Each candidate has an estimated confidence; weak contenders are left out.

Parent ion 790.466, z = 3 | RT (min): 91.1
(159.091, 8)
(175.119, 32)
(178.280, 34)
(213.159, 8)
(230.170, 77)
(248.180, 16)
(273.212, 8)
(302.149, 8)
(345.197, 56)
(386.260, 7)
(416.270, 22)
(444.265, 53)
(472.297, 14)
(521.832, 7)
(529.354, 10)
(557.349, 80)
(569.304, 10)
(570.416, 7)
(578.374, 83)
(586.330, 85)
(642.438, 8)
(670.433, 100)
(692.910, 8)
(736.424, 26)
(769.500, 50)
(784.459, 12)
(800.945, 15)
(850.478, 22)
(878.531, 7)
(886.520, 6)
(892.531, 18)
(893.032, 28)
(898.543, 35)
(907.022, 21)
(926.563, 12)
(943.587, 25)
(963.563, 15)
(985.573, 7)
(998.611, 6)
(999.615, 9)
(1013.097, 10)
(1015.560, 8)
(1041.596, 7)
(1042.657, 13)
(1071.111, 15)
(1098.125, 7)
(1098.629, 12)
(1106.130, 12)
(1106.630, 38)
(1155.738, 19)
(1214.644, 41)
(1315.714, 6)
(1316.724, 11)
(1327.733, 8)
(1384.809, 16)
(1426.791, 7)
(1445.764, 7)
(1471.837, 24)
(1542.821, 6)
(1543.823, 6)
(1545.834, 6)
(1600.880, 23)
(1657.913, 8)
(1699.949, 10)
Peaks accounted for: {"175.119": "y1", "213.159": "LV internal", "230.170": "intact tag", "472.297": "y7²⁺", "521.832": "y8²⁺", "529.354": "a2", "557.349": "b2", "569.304": "y6-NH3", "570.416": "LVK(+229.16) internal", "578.374": "y9²⁺", "586.330": "y6", "642.438": "a3", "670.433": "b3", "692.910": "y12²⁺", "736.424": "y13²⁺", "769.500": "b4", "784.459": "precursor-H2O³⁺", "800.945": "y14²⁺", "850.478": "y15²⁺", "892.531": "b12²⁺", "893.032": "b12²⁺ 13C", "898.543": "b5", "907.022": "y16²⁺", "926.563": "y7-NH3", "943.587": "y7", "985.573": "b6", "1041.596": "b16²⁺", "1042.657": "y8", "1155.738": "y9", "1214.644": "b9", "1327.733": "b10", "1384.809": "y12", "1426.791": "b11", "1471.837": "y13", "1600.880": "y14", "1699.949": "y15"}
Best hit: (+229.16)-VK(+100.02)LVESGGDLVK(+229.16)PGGSLR [low, 45%] or (+229.16)-VK(+100.02)LVESGGDLVK(+229.16)PGGSIR [low, 45%]

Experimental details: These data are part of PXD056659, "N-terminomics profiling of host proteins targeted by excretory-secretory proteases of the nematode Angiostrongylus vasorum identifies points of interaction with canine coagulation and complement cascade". Organisms in this study: Canis lupus familiaris and Angiostrongylus vasorum. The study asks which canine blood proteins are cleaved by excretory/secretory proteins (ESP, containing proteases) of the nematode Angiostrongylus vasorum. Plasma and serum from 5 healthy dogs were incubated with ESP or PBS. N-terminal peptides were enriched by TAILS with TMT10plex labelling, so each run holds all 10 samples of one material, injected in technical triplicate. Sample details: material: plasma (citrate); health: healthy; tmt channels: Angiostrongylus vasorum ESP-treated and PBS control, 5 dogs each; extract: post-polymer N-terminal peptides (TAILS). Protease for the digest: trypsin. Precursors were fragmented using HCD; instrument: Orbitrap Fusion Lumos.